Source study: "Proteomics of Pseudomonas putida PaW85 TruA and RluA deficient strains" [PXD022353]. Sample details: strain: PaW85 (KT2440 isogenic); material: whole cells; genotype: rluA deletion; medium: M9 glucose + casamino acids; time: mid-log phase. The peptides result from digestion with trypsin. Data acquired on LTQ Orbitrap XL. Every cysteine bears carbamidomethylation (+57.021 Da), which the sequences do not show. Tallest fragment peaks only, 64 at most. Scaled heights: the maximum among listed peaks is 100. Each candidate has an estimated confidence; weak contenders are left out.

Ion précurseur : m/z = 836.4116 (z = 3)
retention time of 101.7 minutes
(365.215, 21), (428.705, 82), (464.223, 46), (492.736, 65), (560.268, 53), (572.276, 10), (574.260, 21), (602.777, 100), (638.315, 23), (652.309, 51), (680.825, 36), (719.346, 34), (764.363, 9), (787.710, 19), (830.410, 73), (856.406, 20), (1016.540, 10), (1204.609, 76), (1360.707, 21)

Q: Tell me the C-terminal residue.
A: Lysine [K].

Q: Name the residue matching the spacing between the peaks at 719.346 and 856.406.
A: The gap is 137.060, which matches histidine (H), residue mass 137.059.

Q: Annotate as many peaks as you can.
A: 365.215 = y3 | 1016.540 = y9 | 1204.609 = y11 | 1360.707 = y13 | 572.276 = b5 | 719.346 = b6 | 856.406 = b7 | 428.705 = b7++ | 464.223 = b8++ | 492.736 = b9++ | 574.260 = b10++ | 602.777 = b11++ | 652.309 = b12++ | 680.825 = b13++ | 830.410 = precursor-H2O+++

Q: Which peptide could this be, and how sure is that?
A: QRGTEFHAGYGVGMGKDHTLFAK - almost certain

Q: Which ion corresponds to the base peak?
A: Identity of m/z 602.777: b11++ - the first 11 residues (QRGTEFHAGYG), charge 2+.